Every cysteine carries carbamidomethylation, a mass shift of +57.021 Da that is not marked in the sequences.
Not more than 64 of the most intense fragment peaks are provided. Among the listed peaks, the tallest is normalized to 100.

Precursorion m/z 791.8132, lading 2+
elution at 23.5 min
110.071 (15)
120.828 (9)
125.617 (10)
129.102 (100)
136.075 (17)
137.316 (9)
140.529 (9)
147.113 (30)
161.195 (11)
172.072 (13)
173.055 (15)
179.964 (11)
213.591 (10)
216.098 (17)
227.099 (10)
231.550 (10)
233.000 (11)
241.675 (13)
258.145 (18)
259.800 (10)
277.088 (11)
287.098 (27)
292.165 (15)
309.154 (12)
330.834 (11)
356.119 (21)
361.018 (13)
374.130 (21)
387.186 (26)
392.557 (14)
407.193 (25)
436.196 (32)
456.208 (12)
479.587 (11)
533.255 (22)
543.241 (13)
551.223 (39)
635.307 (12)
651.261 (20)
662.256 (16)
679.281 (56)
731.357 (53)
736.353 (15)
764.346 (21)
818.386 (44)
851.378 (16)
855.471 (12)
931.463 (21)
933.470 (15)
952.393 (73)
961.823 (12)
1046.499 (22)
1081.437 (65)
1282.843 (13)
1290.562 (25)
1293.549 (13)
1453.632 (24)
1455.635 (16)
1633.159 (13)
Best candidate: DGNSQECIQDCTR, 99%
Chemical formula: C58H95N21O27S2
Calculated monoisotopic mass: 1581.6148 Da
Mass error: -1.8 ppm
Bonds covered: 8 of 12
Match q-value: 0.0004
Taxon: Sparus aurata
Peak identities:
110.071 (15) = unassigned
120.828 (9) = unassigned
125.617 (10) = unassigned
129.102 (100) = unassigned
136.075 (17) = unassigned
137.316 (9) = unassigned
140.529 (9) = unassigned
147.113 (30) = unassigned
161.195 (11) = unassigned
172.072 (13) = unassigned
173.055 (15) = b2
179.964 (11) = unassigned
213.591 (10) = unassigned
216.098 (17) = unassigned
227.099 (10) = unassigned
231.550 (10) = unassigned
233.000 (11) = unassigned
241.675 (13) = unassigned
258.145 (18) = unassigned
259.800 (10) = unassigned
277.088 (11) = unassigned
287.098 (27) = b3
292.165 (15) = unassigned
309.154 (12) = unassigned
330.834 (11) = unassigned
356.119 (21) = b4-H2O
361.018 (13) = unassigned
374.130 (21) = b4
387.186 (26) = unassigned
392.557 (14) = unassigned
407.193 (25) = unassigned
436.196 (32) = y3
456.208 (12) = unassigned
479.587 (11) = unassigned
533.255 (22) = unassigned
543.241 (13) = unassigned
551.223 (39) = y4
635.307 (12) = unassigned
651.261 (20) = unassigned
662.256 (16) = y5-NH3
679.281 (56) = y5
731.357 (53) = unassigned
736.353 (15) = unassigned
764.346 (21) = unassigned
818.386 (44) = unassigned
851.378 (16) = unassigned
855.471 (12) = unassigned
931.463 (21) = unassigned
933.470 (15) = unassigned
952.393 (73) = y7
961.823 (12) = unassigned
1046.499 (22) = unassigned
1081.437 (65) = y8
1282.843 (13) = unassigned
1290.562 (25) = unassigned
1293.549 (13) = unassigned
1453.632 (24) = unassigned
1455.635 (16) = unassigned
1633.159 (13) = unassigned

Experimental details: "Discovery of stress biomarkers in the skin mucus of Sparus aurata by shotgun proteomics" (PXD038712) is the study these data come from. The sample was obtained from Sparus aurata. Conditions of this sample: material: skin mucus; treatment: hypoxia. The peptides result from digestion with trypsin. MS used: Q Exactive.